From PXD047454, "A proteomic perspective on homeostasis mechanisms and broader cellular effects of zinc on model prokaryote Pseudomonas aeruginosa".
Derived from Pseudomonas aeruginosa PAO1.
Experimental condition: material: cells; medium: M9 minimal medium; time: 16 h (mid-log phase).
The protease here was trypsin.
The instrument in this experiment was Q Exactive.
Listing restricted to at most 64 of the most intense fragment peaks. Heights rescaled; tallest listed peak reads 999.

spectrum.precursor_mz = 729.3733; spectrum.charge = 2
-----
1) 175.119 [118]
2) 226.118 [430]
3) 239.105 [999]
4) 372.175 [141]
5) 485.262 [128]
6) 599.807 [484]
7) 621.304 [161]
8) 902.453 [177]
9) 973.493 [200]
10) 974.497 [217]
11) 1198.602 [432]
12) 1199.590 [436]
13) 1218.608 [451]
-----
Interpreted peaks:
y1: 175.119
y8: 902.453
y9: 973.493
y11: 1198.602
y11²⁺: 599.807
b4: 485.262
y9 13C: 974.497
Candidate sequences:
* KMPQAAIDEEVAR [fairly confident]
Modifications: none | Molecular formula: C61H104N18O21S | Monoisotopic mass: 1456.7344 Da | Precursor error: -1.6 ppm | Protein match: Probable ATP-binding component of ABC transporter (PA3187, Q9HZ51) | Measured neutral mass: 1456.732 Da